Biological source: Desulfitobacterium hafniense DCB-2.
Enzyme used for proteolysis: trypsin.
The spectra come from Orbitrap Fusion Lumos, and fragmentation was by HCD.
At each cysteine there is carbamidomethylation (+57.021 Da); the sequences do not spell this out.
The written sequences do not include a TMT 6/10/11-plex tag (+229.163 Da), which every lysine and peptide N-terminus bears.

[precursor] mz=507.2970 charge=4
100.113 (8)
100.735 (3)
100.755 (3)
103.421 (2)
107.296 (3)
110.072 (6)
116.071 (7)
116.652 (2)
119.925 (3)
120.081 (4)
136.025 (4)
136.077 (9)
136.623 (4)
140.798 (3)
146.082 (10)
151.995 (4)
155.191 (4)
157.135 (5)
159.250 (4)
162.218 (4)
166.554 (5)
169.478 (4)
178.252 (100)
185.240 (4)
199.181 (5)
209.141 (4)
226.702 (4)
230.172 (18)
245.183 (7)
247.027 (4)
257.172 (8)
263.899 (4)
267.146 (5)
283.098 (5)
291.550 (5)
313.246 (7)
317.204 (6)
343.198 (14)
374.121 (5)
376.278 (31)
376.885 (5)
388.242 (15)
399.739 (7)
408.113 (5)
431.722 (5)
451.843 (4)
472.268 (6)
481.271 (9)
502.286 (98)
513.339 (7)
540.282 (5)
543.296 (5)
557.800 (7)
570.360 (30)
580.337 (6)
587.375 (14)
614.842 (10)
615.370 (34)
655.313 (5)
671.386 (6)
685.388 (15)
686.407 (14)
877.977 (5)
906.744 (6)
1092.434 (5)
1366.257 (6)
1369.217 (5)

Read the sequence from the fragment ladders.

Precursor m/z 507.2970 at 4+ works out to 2025.159 Da neutral mass.

The y ladder begins at 19.018 (water plus a proton) and is read from the C-terminus:
y1 376.278: +357.260 = K(+229.16)
y2 513.339: +137.061 = H
y3 570.360: +57.021 = G
y4 685.388: +115.028 = D
Final y -> MH+: 1340.78 = a stretch that the mass alone does not identify

b-ion ladder, read starting at the N-terminus, from a single proton (1.007):
b1 317.204: +316.197 = S with the terminal +229.16
b2 388.242: +71.038 = A
b3 502.286: +114.044 = N
b4 615.370: +113.084 = L/I
b5 686.407: +71.037 = A

The complement of y 685.388 lies 655.38 from b 686.407: a stretch that the mass alone does not identify

Reading, N- to C-terminus: SANLA<655.38>DGHK (unresolved stretches are given as masses). L stands for leucine or isoleucine, which have the same mass.

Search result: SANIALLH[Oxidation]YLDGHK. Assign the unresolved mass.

655.38 = LLH[Oxidation]YL (calculated 655.369)
Peptide mass: 2025.141 Da (calculated).

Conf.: good
Peaks accounted for: 376.278 is y1 +K, 513.339 is y2 +H, 257.172 is y2(2+), 570.360 is y3 +G, 685.388 is y4 +D, 343.198 is y4(2+), 399.739 is y5(2+) +L, 481.271 is y6(2+) +Y, 557.800 is y7(2+) +H[Oxidation], 317.204 is b1 +S, 388.242 is b2 +A, 502.286 is b3 +N, 615.370 is b4 +I, 686.407 is b5 +A, 472.268 is y6-H2O(2+), 587.375 is a4, 267.146 is int(LH[Oxidation]), 543.296 is int(LLH[Oxidation]Y), 110.072 is H immonium, 136.077 is Y immonium, 230.172 is whole tag